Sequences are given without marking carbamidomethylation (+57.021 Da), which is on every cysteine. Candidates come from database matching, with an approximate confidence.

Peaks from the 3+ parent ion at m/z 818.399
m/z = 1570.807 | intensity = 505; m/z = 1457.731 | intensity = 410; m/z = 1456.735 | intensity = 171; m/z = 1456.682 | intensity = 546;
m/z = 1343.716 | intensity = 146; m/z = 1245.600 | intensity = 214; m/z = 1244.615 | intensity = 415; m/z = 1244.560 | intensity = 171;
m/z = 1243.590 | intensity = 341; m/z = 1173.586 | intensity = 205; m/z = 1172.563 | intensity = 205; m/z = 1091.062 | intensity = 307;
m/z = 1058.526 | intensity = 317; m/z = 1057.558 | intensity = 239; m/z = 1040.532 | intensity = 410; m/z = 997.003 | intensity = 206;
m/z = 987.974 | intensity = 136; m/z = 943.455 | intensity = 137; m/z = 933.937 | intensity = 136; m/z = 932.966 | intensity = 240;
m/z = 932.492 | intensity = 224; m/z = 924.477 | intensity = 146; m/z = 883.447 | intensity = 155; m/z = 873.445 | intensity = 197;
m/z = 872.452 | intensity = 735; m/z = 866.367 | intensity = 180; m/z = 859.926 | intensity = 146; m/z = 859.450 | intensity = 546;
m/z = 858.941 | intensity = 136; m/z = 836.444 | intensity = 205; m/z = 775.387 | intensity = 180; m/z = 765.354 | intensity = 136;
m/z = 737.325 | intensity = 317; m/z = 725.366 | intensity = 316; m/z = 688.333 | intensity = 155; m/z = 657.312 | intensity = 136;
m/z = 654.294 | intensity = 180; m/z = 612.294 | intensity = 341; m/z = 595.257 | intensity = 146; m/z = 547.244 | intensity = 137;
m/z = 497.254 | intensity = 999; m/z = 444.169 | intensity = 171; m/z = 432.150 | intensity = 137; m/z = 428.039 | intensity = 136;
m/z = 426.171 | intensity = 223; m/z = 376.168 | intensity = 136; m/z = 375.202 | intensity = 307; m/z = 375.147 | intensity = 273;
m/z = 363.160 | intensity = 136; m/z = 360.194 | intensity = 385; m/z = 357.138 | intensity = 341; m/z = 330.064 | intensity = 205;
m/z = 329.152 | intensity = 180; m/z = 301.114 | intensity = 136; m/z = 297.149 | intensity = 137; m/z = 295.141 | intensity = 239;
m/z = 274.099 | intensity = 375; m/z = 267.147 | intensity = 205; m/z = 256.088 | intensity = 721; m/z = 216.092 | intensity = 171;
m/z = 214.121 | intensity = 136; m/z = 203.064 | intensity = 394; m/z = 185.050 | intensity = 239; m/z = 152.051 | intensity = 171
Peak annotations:
  360.194 y3 +GQR
  497.254 y4 +H
  612.294 y5 +D
  725.366 y6 +L
  872.452 y7 +F
  943.455 y8 +A
  1172.563 y10 +DN
  1243.590 y11 +A
  1456.682 y13 +NV
  858.941 y15²⁺ +FI
  203.064 b2 +DS
  274.099 b3 +A
  375.147 b4 +T
  595.257 y5-NH3
  987.974 y17-NH3²⁺
  256.088 b3-H2O
  357.138 b4-H2O
  444.169 b5-H2O
  866.367 b8-H2O
  267.147 int FF-CO
  295.141 int FF
  301.114 int ADN
  375.202 int FIN
Shortlist:
- DSATSQFFINVADNAFLDHGQR - high
Intensity explained: 46%; Backbone bonds with an ion: 13 of 21; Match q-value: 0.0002; From protein: Peptidyl-prolyl cis-trans isomerase A (ppiA, P0AFL5); Location: 121-142; Measured neutral mass: 2452.175 Da; Order taken from the database: D1-S2, S5-F7, F8-I9, N10-V11, D13-N14, G20-R22

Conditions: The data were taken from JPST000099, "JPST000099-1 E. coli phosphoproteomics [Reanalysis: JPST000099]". organism=Escherichia coli. Sample conditions: extract: phosphopeptide enrichment. Digestion protease: trypsin. Run on TripleTOF 5600.